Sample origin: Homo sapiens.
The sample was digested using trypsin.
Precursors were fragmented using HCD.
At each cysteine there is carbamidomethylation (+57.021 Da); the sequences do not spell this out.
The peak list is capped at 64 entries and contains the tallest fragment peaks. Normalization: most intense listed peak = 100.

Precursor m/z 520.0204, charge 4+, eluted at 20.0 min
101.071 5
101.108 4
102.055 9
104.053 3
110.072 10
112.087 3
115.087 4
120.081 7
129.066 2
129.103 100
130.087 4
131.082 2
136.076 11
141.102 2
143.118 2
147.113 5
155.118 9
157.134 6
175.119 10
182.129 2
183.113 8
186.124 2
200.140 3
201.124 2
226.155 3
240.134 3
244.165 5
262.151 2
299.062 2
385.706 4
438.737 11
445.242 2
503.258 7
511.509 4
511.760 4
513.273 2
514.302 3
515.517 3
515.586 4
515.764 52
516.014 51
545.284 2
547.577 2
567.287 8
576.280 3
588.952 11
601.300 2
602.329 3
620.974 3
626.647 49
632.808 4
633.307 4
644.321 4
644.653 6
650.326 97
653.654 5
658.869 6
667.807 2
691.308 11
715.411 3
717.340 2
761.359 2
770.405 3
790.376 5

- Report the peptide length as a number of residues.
  Residues: 18.

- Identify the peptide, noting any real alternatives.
  KALSRQEMQEVQSSRSGR
Estimated probability: 99%

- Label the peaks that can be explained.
  101.071: Imm-Q
101.108: a1
102.055: Imm-E
104.053: Imm-M
112.087: Imm-R-NH3
175.119: y1
182.129: b2-H2O
183.113: b2-NH3
186.124: b5^3+
200.140: b2
201.124: internal LS
438.737: y8^2+
503.258: y9^2+
515.517: p-H2O^4+
515.764: p-NH3^4+
516.014: p-NH3^4+ iso1
545.284: y5-NH3
567.287: y10^2+
588.952: y15^3+
601.300: b10^2+
626.647: y16^3+
632.808: y11^2+
633.307: y11^2+ iso1
650.326: y17^3+
761.359: y13^2+
Probably mixed in: KKAEPSEVDMNSPK [z=3] - y1 147.113, y2 244.165, y4 445.242, y5 576.280, y6 691.308, b7 770.405, y7 790.376